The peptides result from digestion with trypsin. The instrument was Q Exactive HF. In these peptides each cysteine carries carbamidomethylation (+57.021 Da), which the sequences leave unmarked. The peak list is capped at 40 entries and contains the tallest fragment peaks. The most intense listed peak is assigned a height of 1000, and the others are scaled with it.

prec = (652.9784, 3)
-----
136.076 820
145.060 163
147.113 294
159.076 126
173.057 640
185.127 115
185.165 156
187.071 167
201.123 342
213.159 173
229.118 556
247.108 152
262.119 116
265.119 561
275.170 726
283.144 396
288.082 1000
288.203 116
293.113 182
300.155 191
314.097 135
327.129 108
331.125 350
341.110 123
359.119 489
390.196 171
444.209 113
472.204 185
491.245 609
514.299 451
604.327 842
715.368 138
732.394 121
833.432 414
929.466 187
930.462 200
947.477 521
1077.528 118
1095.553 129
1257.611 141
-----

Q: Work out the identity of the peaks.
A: 147.11 y1 +K, 275.17 y3 +GA, 390.20 y4 +D, 491.25 y5 +T, 604.33 y6 +L, 732.39 y7 +Q, 833.43 y8 +T, 947.48 y9 +N, 1257.61 y11 +YF, 173.06 b2 +GD, 288.08 b3 +D, 359.12 b4 +A, 472.20 b5 +L, 201.12 y2-NH3, 715.37 y7-NH3, 929.47 y9-H2O, 930.46 y9-NH3, 1077.53 y10-NH3, 341.11 b4-H2O, 145.06 a2, 331.13 a4, 444.21 a5, 159.08 internal DA-CO, 185.13 internal AL, 185.17 internal LV-CO, 187.07 internal DA, 213.16 internal LV, 229.12 internal VE, 262.12 internal FN, 265.12 internal EY-CO, 293.11 internal EY, 300.16 internal DAL, 136.08 immonium Y

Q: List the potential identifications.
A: GDDALVEYFNTQLTDGAK
Conf.: 99%